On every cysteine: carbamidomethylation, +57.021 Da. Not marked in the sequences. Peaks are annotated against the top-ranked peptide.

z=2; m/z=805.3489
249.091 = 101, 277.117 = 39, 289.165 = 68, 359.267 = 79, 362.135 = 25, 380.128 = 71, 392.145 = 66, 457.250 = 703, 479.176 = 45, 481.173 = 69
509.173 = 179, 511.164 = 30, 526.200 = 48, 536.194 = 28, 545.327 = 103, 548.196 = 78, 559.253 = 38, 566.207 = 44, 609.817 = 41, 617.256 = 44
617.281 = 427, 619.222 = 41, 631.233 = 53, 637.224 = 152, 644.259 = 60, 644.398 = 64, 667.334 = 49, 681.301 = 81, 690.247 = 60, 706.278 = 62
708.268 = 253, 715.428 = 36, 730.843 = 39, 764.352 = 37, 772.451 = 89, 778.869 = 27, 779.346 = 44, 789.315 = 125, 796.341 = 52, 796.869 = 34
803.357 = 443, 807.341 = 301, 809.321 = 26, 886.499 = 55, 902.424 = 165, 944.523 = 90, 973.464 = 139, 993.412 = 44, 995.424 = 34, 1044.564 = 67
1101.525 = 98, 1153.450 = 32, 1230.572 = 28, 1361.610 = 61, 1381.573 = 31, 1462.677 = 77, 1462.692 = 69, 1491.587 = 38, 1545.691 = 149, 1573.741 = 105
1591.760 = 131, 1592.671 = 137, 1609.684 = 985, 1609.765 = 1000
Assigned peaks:
249.091  b2+
289.165  y2+
380.128  b3+
457.250  y4+
509.173  b4+
617.281  y5+
619.222  b5-H2O+
637.224  b5+
681.301  y11++
690.247  b6-H2O+
708.268  b6+
779.346  a7+
789.315  b7-H2O+
796.341  prec-H2O++
803.357  y6+
807.341  b7+
902.424  y7+
973.464  y8+
993.412  b8+
1101.525  y9+
1153.450  b9+
1230.572  y10+
1361.610  y11+
1609.684  prec+
Peptide candidates:
1. TM(ox)MEQAVWCPANR 98%
Molecular formula: C66H104N20O21S3; Error: -0.9 ppm; Backbone bonds with an ion: 9 of 12; Protein's organism: Akkermansia muciniphila; Measured neutral mass: 1608.683 Da; Order taken from the database: T1-M2, P10-A11, N12-R13
Probably co-isolated: FEDSSTGNGAVDAVIK, 2+, precursor 805.39. Ions: b2+ 277.117, y3+ 359.267, b3+ 392.145, b4+ 479.176, y5+ 545.327, b5+ 566.207, y6+ 644.398, y8+ 772.451, y9+ 886.499, y11+ 1044.564, y15+ 1462.692

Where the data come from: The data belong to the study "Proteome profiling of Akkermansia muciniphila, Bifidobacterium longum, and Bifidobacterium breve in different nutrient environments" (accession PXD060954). Sample species: Akkermansia muciniphila ATCC BAA-835. Digestion was done with trypsin. Instrument for these spectra: timsTOF Pro.